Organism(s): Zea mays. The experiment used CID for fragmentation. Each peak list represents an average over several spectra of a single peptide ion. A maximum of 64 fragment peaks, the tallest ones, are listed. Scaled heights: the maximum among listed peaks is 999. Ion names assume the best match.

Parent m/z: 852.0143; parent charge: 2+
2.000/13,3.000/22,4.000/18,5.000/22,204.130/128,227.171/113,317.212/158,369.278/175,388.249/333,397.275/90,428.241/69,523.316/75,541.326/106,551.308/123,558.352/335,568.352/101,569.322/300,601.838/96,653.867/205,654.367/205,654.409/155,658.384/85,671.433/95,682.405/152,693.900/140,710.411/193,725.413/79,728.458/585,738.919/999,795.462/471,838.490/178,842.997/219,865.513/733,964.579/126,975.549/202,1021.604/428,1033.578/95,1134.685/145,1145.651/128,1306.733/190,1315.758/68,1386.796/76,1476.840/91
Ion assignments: 204.13: y2+; 317.21: y3+; 388.25: y4+; 558.35: y6+; 671.43: y7+; 728.46: y8+; 865.51: y9+; 964.58: y10+; 1021.60: y11+; 1134.69: y12+; 1306.73: y14+; 653.87: y14++; 710.41: y15++; 1476.84: y16+; 738.92: y16++; 795.46: y17++; 227.17: b2+; 397.28: b4+; 569.32: b6+; 682.41: b7+; 838.49: b9+; 975.55: b10+; 1145.65: b12+; 601.84: b13++; 1315.76: b14+; 658.38: b14++; 1386.80: b15+; 693.90: b15++; 541.33: y6-NH3+; 654.41: y7-NH3+; 551.31: b6-H2O+; 369.28: a4+; 843.00: prec-H2O++; 654.37: y14++ iso1
Putative IDs:
* ILGLGDLGVHGIGIAIGK 99%
Mods: none
Formula: C78H135N21O21